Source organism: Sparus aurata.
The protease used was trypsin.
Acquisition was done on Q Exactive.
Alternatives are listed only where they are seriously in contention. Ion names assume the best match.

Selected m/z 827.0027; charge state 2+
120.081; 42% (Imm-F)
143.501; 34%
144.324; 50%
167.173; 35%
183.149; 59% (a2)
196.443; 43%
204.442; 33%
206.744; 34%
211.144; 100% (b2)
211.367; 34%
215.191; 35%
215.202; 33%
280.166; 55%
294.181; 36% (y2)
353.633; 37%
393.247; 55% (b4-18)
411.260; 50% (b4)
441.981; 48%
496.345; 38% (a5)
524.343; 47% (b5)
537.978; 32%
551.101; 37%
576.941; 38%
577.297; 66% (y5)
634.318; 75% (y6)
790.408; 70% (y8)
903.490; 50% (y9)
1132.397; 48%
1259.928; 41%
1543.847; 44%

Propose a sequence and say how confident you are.
LPLSIIIIGVGPADFK 0.99

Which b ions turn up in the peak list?
b2, b4 and b5.

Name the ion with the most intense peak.
Peak m/z 211.144 -> b2: the first 2 residues (LP), charge 1+.